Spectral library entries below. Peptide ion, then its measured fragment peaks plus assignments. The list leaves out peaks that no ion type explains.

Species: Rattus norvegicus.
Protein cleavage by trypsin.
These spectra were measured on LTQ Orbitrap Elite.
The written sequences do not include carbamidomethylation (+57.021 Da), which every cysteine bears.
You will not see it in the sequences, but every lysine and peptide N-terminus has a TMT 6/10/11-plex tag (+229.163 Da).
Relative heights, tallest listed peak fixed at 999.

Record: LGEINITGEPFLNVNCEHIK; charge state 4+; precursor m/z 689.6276
110.071 279 Imm-H
120.081 203 Imm-F
230.170 626 tag ion
376.276 999 y1
489.362 161 y2
529.318 655 b3
614.414 167 a4
626.424 129 y3
642.399 380 b4
751.913 133 y10++
756.446 925 b5
800.441 135 y11++
800.941 191 y11++ 13C
869.544 145 b6
915.503 109 y5
1029.552 214 y6
1242.670 115 y8
How sure: very strong

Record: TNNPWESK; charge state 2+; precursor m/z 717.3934
102.055 66 Imm-E
230.170 999 tag ion
303.222 98 a1
331.218 211 b1
376.276 310 y1
463.308 433 y2
531.309 208 a3
559.304 443 b3
574.339 44 y3-H2O
592.350 200 y3
656.357 81 b4
708.382 62 p-H2O++
708.880 166 p-NH3++
709.382 191 p-NH3++ 13C
778.428 98 y4
814.443 38 a5
815.444 40 a5 13C
842.436 89 b5
875.483 416 y5
971.477 112 b6
989.530 56 y6
1103.569 97 y7
How sure: very strong

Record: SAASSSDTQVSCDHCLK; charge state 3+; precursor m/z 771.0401
101.071 323 Imm-Q
110.071 780 Imm-H
230.113 166 int(TQ)
230.170 781 tag ion
317.202 140 b1
376.276 757 y1
388.239 157 b2
393.728 366 y4++
451.244 103 y5++
459.277 313 b3
489.360 597 y2
531.259 185 y6++
546.309 283 b4
574.772 333 y7++
615.333 93 b5-H2O
624.311 142 y8++
633.337 285 b5
649.390 999 y3
720.374 307 b6
765.371 131 p-NH3+++
765.704 238 p-NH3+++ 13C
786.449 561 y4
835.400 928 b7
901.478 325 y5
918.435 153 b8-H2O
936.448 337 b8
1036.515 148 a9
1061.505 232 y6
1064.505 483 b9
1148.539 559 y7
1247.611 143 y8
How sure: very strong

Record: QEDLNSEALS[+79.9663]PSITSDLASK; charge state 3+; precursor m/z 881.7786
101.071 149 Imm-Q
102.055 241 Imm-E
167.081 353 int(PS-H2O)
185.092 207 int(PS)
199.071 121 int(SE-H2O)
201.123 129 int(SI)
217.082 147 int(SE)
230.170 966 tag ion
358.228 117 b1
376.275 827 y1
463.307 953 y2
487.271 154 b2
534.344 897 y3
602.298 491 b3
647.429 564 y4
715.382 285 b4
744.448 125 y5-H2O
762.456 316 y5
829.425 408 b5
849.489 666 y6
916.457 283 b6
950.537 999 y7
1017.503 187 a7
1027.487 142 b7-H2O
1045.500 757 b7
1063.617 177 y8
1116.537 891 b8
1150.656 185 y9
1229.621 248 b9
1298.642 439 b10-H3PO4
How sure: very strong